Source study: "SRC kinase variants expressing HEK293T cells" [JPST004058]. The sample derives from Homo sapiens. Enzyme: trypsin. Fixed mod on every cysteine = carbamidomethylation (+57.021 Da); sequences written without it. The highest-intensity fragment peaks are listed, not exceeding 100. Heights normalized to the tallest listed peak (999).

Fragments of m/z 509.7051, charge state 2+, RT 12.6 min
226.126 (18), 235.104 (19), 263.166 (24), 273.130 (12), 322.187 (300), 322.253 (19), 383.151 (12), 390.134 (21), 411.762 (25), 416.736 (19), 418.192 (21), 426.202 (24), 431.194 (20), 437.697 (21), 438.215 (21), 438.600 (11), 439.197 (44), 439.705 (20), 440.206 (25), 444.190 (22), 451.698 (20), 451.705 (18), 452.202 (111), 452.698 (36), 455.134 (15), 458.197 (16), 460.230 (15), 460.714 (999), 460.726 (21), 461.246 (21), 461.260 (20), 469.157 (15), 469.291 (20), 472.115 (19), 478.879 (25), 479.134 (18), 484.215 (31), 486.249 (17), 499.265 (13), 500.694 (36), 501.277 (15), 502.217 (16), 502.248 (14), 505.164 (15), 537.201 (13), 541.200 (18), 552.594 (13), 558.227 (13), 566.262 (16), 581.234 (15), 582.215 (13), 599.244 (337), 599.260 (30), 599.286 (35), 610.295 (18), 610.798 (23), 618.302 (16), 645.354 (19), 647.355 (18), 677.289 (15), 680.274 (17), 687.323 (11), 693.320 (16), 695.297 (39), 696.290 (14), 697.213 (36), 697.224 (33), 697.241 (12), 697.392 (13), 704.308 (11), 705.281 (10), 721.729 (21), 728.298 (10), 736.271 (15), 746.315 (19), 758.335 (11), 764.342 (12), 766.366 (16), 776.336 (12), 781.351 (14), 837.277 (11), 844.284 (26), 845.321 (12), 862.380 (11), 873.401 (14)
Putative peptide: S(ph)REEDFR (0.99)
Elemental formula: C38H60N13O18P
Calculated mass: 1017.3917 Da
Error: +3.9 ppm
Bond coverage: 5 of 6
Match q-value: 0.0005
Protein's organism: Homo sapiens
Precursor neutral mass: 1017.396 Da
Order not fixed by the main ion series: E4-D5
Labelled peaks: 322.187 = y2, 566.262 = y4, 695.297 = y5, 426.202 = y6^2+, 697.224 = b5, 844.284 = b6, 677.289 = y5-H2O, 226.126 = b2-H3PO4, 484.215 = b4-H3PO4, 599.244 = b5-H3PO4, 746.315 = b6-H3PO4, 460.714 = prec-H3PO4^2+, 500.694 = prec-H2O^2+